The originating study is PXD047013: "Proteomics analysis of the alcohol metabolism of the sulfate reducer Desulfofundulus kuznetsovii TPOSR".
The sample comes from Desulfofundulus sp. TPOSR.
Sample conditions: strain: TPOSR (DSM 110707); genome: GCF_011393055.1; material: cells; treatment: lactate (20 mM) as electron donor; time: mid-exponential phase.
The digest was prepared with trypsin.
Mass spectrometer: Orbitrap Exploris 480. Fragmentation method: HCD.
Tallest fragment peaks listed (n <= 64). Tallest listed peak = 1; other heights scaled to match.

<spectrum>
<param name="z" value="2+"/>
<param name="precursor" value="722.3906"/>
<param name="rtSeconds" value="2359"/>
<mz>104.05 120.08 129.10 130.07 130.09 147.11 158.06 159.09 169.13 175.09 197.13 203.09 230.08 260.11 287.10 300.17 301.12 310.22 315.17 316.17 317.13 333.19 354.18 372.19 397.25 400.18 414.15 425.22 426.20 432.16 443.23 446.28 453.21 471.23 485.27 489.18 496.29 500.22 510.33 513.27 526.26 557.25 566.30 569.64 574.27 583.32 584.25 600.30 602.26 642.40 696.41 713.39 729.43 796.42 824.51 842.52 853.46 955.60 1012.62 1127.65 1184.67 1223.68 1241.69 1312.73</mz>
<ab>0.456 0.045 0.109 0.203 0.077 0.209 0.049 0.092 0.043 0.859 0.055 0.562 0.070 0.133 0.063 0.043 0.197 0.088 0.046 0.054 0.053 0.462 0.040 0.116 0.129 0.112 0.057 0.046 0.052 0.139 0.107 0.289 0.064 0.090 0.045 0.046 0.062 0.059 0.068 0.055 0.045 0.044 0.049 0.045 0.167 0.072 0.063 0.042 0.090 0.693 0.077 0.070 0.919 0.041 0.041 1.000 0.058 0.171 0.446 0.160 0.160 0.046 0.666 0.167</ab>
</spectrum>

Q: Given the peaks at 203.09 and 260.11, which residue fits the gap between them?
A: The two peaks differ by 57.02; this matches glycine (G), residue mass 57.02.

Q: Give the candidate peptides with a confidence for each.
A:
1. MAGGDGLLSPVLWK (99%)

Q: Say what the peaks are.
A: y1 (147.11), y2 (333.19), y3 (446.28), y5 (642.40), y6 (729.43), y7 (842.52), y8 (955.60), y9 (1012.62), y10 (1127.65), y11 (1184.67), y12 (1241.69), y13 (1312.73), b2 (203.09), b3 (260.11), b4 (317.13), b5 (432.16), b6 (489.18), b7 (602.26), y1-H2O (129.10), y1-NH3 (130.09), y2-NH3 (316.17), y7-H2O (824.51), y12-H2O (1223.68), b5-H2O (414.15), b7-H2O (584.25), a2 (175.09), a7 (574.27), precursor-H2O++ (713.39), internal-PV-CO (169.13), internal-PV (197.13), internal-GGD (230.08), internal-GGDG (287.10), internal-LW (300.17), internal-AGGD (301.12), internal-PVL (310.22), internal-LSPV (397.25), internal-PVLW (496.29), Imm-M (104.05), Imm-W (159.09)

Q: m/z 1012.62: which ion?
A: mz=1012.62; ion=y9; description=the last 9 residues (GLLSPVLWK), charge 1+

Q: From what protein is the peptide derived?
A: ABC transporter substrate-binding protein (GFC01_05365, A0A6N7IQ56, Desulfofundulus thermobenzoicus), residues 266 to 279 (not unique: other genes encoding it, 1).

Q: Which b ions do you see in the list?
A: b2, b3, b4, b5, b6 and b7.